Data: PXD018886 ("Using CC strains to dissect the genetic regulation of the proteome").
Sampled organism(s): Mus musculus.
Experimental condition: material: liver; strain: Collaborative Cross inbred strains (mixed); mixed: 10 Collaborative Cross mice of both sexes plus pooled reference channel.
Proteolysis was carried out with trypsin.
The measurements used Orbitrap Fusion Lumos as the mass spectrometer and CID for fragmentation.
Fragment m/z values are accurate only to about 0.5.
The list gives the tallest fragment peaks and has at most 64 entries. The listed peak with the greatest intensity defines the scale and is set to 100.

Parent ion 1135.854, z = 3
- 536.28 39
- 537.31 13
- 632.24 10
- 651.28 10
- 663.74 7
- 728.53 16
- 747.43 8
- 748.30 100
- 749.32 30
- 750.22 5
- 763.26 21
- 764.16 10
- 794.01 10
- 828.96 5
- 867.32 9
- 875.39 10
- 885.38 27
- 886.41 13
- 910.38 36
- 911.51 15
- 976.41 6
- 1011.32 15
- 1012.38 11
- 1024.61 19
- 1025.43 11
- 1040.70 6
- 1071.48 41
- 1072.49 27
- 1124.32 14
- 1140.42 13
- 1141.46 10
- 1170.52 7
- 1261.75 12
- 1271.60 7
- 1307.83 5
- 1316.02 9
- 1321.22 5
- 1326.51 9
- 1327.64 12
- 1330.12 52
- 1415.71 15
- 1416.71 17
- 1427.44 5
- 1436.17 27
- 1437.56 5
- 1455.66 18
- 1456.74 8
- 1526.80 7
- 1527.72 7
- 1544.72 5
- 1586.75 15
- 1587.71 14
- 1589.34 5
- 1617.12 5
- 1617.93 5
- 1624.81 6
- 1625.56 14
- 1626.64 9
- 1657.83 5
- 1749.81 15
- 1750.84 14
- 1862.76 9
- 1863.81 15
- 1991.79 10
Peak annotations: 536.28 is y2 +C[+57.0215]K[+229.1629] | 651.28 is y3 +D | 748.30 is y4 +P | 885.38 is y5 +H | 1071.48 is y6 +W | 1170.52 is y7 +V | 1271.60 is y8 +T | 1415.71 is y10 +GS | 828.96 is y12^2 +LQ | 976.41 is y14^2 +MY | 1040.70 is y15^2 +E | 632.24 is b3 +[+229.1629]-C[+57.0215]NQ | 763.26 is b4 +M | 1011.32 is b6 +FT | 1140.42 is b7 +E | 1326.51 is b9 +GE | 663.74 is b9^2 | 1455.66 is b10 +E | 728.53 is b10^2 | 1586.75 is b11 +M | 794.01 is b11^2 | 1749.81 is b12 +Y | 875.39 is b12^2 | 1862.76 is b13 +L | 1024.61 is b15^2 +QG | 867.32 is y5-H2O | 1526.80 is y11-NH3 | 1437.56 is b10-H2O | 910.38 is b5 or y13^2 | 537.31 is y2 13C | 749.32 is y4 13C | 764.16 is b4 13C | 886.41 is y5 13C | 1012.38 is b6 13C | 1072.49 is y6 13C | 1141.46 is b7 13C | 1456.74 is b10 13C | 1527.72 is y11-NH3 13C | 1587.71 is b11 13C | 1750.84 is b12 13C
Shortlist:
1. [+229.1629]-C[+57.0215]NQMFTEGEEMYLQGSTVWHPDC[+57.0215]K[+229.1629] (0.99)
Elemental formula: C141[13C]8H223N35[15N]2O46S4
Calculated mass: 3404.5340 Da
Share of listed intensity explained: 71%
Protein: Actin-binding LIM protein 1 (Ablim1, Q8K4G5)
Location: 314-337
Observed mass: 3404.540 Da
Order taken from the database: C1-Q3, F5-T6, G8-E9, C23-K24